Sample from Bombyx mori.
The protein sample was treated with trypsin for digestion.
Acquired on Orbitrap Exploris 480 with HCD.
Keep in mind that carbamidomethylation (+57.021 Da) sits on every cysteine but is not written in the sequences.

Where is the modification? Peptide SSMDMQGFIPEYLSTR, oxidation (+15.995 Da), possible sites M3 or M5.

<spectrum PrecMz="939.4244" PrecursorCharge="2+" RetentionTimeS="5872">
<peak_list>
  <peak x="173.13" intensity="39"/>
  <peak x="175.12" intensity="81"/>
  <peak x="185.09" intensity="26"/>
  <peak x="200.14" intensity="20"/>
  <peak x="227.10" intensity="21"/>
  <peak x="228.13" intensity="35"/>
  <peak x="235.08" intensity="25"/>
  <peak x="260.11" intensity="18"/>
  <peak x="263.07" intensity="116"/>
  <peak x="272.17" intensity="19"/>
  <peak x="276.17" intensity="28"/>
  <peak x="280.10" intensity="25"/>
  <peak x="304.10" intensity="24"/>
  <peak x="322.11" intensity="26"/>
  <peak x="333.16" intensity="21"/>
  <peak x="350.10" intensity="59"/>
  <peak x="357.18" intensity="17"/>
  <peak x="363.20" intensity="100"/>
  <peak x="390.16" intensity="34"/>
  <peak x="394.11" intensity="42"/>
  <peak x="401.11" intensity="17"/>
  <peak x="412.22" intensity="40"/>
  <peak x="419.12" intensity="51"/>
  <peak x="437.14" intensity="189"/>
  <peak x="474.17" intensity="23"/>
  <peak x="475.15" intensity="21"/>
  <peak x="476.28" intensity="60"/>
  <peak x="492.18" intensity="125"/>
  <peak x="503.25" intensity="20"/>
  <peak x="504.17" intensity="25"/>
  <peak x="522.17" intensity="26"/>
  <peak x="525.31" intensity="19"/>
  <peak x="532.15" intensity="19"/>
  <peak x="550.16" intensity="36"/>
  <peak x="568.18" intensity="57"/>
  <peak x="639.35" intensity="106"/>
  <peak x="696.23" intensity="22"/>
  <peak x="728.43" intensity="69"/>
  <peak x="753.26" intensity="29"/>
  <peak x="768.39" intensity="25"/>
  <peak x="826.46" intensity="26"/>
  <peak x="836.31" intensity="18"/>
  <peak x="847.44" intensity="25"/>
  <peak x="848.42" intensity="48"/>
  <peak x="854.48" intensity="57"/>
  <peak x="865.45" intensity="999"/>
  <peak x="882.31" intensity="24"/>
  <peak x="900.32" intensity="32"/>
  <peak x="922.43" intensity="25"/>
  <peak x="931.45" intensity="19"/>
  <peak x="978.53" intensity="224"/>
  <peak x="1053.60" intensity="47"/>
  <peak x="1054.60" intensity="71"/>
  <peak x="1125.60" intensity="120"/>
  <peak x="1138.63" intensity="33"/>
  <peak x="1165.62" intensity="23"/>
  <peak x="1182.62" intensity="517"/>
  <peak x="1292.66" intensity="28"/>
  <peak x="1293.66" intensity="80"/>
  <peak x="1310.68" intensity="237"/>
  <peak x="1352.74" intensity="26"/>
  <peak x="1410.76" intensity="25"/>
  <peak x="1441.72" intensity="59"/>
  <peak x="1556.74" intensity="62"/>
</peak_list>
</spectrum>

M3 is the modified position, so the peptide reads SSM[+15.9949]DMQGFIPEYLSTR. Compatible with b4 at 437.14, y12 at 1441.72 and y13 at 1556.74: M3. Not compatible: M5.

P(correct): 0.99
Ions assigned:
- 175.12: y1
- 276.17: y2
- 363.20: y3
- 476.28: y4
- 639.35: y5
- 768.39: y6
- 865.45: y7
- 978.53: y8
- 1125.60: y9
- 1182.62: y10
- 1310.68: y11
- 1441.72: y12
- 1556.74: y13
- 322.11: b3
- 437.14: b4
- 568.18: b5
- 753.26: b7
- 900.32: b8
- 848.42: y7-NH3
- 1292.66: y11-H2O
- 1293.66: y11-NH3
- 304.10: b3-H2O
- 419.12: b4-H2O
- 227.10: int. PE
- 235.08: int. SM[+15.9949]
- 260.11: int. MQ
- 263.07: int. M[+15.9949]D
- 333.16: int. QGF
- 350.10: int. SM[+15.9949]D
- 394.11: int. M[+15.9949]DM
- 503.25: int. IPEY
- 522.17: int. M[+15.9949]DMQ